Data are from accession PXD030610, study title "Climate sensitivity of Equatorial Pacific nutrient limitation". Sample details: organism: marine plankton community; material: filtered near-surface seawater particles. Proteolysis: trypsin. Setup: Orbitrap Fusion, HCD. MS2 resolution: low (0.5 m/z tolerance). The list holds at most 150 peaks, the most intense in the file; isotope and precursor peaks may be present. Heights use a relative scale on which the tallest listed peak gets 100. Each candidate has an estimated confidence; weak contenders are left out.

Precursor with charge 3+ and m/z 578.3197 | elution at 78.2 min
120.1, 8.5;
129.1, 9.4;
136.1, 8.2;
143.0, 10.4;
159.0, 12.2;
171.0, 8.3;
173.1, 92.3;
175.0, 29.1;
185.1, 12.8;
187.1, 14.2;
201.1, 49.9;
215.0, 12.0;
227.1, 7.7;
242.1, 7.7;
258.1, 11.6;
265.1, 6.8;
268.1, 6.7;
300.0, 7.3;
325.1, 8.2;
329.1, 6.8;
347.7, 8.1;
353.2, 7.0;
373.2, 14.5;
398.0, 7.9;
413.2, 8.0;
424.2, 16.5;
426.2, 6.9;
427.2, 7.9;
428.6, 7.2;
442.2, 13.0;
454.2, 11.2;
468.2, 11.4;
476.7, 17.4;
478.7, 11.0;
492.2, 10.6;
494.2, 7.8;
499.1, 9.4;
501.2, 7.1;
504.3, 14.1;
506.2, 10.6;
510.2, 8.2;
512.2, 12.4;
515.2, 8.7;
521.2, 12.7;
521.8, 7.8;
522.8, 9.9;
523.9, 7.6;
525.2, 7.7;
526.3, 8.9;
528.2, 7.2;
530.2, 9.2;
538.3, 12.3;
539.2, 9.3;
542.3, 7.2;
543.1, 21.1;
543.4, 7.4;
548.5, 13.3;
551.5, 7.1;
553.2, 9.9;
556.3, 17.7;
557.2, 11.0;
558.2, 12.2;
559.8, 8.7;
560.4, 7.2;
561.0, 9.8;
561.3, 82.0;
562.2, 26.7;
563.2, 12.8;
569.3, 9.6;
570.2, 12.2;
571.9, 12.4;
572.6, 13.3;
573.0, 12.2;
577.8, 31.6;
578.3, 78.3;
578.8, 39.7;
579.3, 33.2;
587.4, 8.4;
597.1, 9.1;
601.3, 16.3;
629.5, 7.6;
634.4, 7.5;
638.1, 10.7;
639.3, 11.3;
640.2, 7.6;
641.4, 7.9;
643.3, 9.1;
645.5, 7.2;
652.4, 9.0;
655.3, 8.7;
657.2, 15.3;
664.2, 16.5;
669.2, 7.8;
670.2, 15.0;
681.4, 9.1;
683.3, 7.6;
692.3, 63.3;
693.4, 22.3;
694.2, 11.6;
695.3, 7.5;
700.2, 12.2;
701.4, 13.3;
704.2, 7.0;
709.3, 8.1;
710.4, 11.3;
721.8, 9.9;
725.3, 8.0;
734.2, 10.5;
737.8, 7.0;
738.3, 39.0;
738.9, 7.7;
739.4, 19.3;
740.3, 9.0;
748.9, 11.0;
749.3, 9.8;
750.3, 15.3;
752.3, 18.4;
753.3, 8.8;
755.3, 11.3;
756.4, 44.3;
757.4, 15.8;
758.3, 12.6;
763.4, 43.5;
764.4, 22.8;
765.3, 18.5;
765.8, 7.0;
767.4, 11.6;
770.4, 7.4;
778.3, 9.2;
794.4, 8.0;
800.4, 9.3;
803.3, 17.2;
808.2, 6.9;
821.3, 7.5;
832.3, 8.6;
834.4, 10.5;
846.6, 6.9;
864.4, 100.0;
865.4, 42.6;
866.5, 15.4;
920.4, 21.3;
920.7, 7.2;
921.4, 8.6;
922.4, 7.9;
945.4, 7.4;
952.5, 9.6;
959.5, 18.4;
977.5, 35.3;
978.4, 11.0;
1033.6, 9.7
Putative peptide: TVGLATNVLTAMGMVVR (secure, 99%)
Modifications: none
Elemental formula: C74H133N21O22S2
Monoisotopic mass: 1731.9375 Da
Cleavages seen: 11 of 16
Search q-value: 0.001
Precursor neutral mass: 1731.937 Da
Assigned peaks:
mz,ion
175.0,y1
373.2,y3
504.3,y4
561.3,y5
692.3,y6
763.4,y7
864.4,y8
977.5,y9
738.3,y14++
201.1,b2
258.1,b3
442.2,b5
756.4,b8
353.2,b4-H2O
525.2,b6-H2O
639.3,b7-H2O
426.2,b9-H2O++
173.1,a2
562.2,y5 iso1
693.4,y6 iso1
757.4,b8 iso1
764.4,y7 iso1
865.4,y8 iso1
978.4,y9 iso1